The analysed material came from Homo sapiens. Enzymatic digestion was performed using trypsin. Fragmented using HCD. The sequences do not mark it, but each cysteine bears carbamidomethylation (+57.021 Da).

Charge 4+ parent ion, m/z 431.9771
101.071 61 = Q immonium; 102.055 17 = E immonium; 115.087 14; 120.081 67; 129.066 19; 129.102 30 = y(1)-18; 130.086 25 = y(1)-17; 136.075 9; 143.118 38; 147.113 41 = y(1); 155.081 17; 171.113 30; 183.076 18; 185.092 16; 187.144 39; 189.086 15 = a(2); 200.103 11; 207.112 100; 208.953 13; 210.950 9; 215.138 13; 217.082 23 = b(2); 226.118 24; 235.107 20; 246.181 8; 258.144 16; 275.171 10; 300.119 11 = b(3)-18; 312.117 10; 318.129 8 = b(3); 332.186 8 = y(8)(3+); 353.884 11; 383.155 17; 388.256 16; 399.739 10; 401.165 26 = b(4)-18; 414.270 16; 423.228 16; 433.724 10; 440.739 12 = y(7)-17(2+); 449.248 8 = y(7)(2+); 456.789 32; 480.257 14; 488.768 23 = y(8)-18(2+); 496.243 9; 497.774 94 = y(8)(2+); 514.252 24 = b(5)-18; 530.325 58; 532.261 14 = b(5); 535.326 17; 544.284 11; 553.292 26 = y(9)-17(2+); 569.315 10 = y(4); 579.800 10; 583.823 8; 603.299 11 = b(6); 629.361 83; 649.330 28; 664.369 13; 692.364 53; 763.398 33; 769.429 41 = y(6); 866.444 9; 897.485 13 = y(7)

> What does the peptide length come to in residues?
It contains 15 residues.

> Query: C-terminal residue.
Lysine, i.e. K.

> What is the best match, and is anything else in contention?
1) SETTLAQPQSLERHK [99%]

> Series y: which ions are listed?
y1, y4, y6, y7 and y8.

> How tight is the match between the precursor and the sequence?
By calculation the m/z is 431.9786, which means an error of -3.5 ppm.

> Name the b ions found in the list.
b2, b3, b5 and b6.